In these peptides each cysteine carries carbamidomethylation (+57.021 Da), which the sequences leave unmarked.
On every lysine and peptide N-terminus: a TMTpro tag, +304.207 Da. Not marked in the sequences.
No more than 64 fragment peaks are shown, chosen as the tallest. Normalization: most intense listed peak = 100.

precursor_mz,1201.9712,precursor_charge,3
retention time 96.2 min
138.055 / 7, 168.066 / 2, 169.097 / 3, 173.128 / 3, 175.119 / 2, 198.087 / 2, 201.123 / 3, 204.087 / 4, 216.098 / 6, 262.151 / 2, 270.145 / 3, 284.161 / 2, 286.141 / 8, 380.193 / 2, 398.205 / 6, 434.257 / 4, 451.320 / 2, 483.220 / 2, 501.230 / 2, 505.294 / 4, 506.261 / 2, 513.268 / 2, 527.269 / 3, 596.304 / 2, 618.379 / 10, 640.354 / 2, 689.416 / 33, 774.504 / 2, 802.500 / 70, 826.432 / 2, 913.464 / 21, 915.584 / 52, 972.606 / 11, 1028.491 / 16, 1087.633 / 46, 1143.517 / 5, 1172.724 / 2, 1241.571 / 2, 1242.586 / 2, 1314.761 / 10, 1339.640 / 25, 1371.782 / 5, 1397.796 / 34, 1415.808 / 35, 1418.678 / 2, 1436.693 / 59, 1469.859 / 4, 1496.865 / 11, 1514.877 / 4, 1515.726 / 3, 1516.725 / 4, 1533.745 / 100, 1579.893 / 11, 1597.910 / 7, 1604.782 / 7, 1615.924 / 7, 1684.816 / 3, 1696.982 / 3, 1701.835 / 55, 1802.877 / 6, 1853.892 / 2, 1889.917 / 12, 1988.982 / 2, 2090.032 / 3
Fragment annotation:
internal-PA: 169.097
internal-TV-CO: 173.128
y1: 175.119
internal-NT-H2O: 198.087
internal-TV: 201.123
internal-NT: 216.098
y2: 262.151
internal-TPA: 270.145
internal-IGD: 286.141
b1: 434.257
b2: 505.294
internal-PPPVD: 506.261
y4: 527.269
b3: 618.379
y5: 640.354
b4: 689.416
a5: 774.504
b5: 802.500
y6: 826.432
y7: 913.464
b6: 915.584
b7: 972.606
y8: 1028.491
b8: 1087.633
y9: 1143.517
y10: 1242.586
b10: 1314.761
y11: 1339.640
b11-H2O: 1397.796
b11: 1415.808
y12-H2O: 1418.678
y12: 1436.693
b12-H2O: 1496.865
b12: 1514.877
y13-H2O: 1515.726
y13-NH3: 1516.725
y13: 1533.745
b13-H2O: 1597.910
y14: 1604.782
b13: 1615.924
y15-NH3: 1684.816
b14-H2O: 1696.982
y15: 1701.835
y16: 1802.877
y17: 1889.917
y18: 1988.982
y19: 2090.032
Interpretation: EALAIIGDINTVTVSTPAPPPVDDSWLQHSR (near certain)
Modifications: only the fixed ones | Molecular formula: C154[13C]7H256N40[15N]2O51 | Calculated mass: 3602.8905 Da | Error: +0.3 ppm | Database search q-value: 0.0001 | Protein: Dynamin-3 (Dnm3, Q08877) | Position in protein: 737-767 | Taxon: Rattus norvegicus

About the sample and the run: Sample species: Rattus norvegicus. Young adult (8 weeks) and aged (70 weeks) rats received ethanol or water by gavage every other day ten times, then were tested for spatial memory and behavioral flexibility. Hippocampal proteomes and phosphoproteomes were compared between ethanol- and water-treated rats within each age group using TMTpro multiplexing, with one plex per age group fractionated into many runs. The proteins underwent trypsin digestion. MS used: Q Exactive HF.